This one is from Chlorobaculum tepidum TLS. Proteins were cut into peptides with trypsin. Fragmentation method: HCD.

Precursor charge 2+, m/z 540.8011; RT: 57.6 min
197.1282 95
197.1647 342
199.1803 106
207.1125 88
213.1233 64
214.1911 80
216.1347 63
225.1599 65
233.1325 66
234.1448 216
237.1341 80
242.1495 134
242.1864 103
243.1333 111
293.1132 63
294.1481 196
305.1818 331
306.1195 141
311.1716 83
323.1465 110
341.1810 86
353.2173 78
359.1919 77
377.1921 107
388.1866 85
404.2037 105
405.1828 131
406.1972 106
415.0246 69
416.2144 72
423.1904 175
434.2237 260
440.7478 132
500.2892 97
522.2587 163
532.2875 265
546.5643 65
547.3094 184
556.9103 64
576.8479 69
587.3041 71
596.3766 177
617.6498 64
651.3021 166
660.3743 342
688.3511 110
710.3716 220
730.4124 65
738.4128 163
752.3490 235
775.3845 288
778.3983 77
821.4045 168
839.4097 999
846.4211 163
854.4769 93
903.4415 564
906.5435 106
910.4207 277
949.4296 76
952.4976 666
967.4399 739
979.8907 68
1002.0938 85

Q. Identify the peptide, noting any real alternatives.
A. KIEYIEASK
Certainty: 99%
Close rivals: none

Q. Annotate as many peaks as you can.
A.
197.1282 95 unassigned
197.1647 342 unassigned
199.1803 106 unassigned
207.1125 88 unassigned
213.1233 64 unassigned
214.1911 80 a2
216.1347 63 y2-H2O
225.1599 65 b2-NH3
233.1325 66 unassigned
234.1448 216 y2
237.1341 80 unassigned
242.1495 134 unassigned
242.1864 103 b2
243.1333 111 unassigned
293.1132 63 unassigned
294.1481 196 unassigned
305.1818 331 y3
306.1195 141 unassigned
311.1716 83 unassigned
323.1465 110 unassigned
341.1810 86 unassigned
353.2173 78 b3-H2O
359.1919 77 unassigned
377.1921 107 unassigned
388.1866 85 internal IEY-H2O
404.2037 105 unassigned
405.1828 131 unassigned
406.1972 106 internal IEY
415.0246 69 unassigned
416.2144 72 y4-H2O
423.1904 175 unassigned
434.2237 260 y4
440.7478 132 unassigned
500.2892 97 unassigned
522.2587 163 unassigned
532.2875 265 precursor-NH3++
546.5643 65 unassigned
547.3094 184 y5
556.9103 64 unassigned
576.8479 69 unassigned
587.3041 71 unassigned
596.3766 177 unassigned
617.6498 64 unassigned
651.3021 166 unassigned
660.3743 342 unassigned
688.3511 110 unassigned
710.3716 220 y6
730.4124 65 unassigned
738.4128 163 unassigned
752.3490 235 unassigned
775.3845 288 unassigned
778.3983 77 unassigned
821.4045 168 y7-H2O
839.4097 999 y7
846.4211 163 unassigned
854.4769 93 unassigned
903.4415 564 unassigned
906.5435 106 unassigned
910.4207 277 unassigned
949.4296 76 unassigned
952.4976 666 y8
967.4399 739 unassigned
979.8907 68 unassigned
1002.0938 85 unassigned
Likely interfering peptide: IGASTEVEM[Oxidation]K, 2+, precursor 540.76. Ions: b3 (242.1495), y2 (294.1481), y3 (423.1904), y4 (522.2587), y5 (651.3021), y6 (752.3490), y8 (910.4207), y9 (967.4399)